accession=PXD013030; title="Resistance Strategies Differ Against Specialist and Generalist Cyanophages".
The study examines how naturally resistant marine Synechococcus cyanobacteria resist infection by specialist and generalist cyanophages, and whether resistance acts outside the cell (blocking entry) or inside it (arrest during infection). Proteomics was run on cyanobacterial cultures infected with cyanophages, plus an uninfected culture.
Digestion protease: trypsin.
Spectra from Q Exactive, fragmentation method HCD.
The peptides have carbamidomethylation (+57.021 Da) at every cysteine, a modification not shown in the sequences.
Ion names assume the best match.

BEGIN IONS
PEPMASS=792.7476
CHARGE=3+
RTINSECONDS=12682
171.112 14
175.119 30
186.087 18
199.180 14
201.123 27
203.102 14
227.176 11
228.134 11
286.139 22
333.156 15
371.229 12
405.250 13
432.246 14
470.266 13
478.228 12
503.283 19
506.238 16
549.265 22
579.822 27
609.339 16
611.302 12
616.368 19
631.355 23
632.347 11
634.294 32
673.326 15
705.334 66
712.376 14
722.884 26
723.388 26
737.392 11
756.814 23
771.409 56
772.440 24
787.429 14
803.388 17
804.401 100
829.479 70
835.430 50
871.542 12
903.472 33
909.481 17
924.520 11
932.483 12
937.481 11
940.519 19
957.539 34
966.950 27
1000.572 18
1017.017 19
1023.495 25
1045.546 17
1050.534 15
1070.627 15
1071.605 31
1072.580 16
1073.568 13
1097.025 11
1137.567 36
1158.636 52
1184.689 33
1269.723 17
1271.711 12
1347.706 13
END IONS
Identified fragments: y(7) = 804.40 | y(6) = 705.33 | y(14)++ = 771.41 | b(8) = 835.43 | y(10) = 1137.57 | y(8) = 903.47 | y(5) = 634.29 | y(1) = 175.12 | y(13)++ isotope = 723.39 | y(13)++ = 722.88 | int. PPQPE = 549.27 | y(19)++ = 1045.55 | b(6) = 609.34 | y(4) = 506.24 | y(9) = 1050.53 | int. PPPI = 405.25 | y(12) = 1347.71 | b(9) = 932.48 | b(14)++ = 737.39
Assignment: SAKPPQPEPPPISFVVAQMAER
ID confidence: near certain
Modifications: none
Molecular formula: C107H170N28O31S
Calculated monoisotopic mass: 2375.2308 Da
Error: -4.1 ppm
Share of listed intensity explained: 40%
Bond coverage: 13 of 21
Neutral mass: 2375.221 Da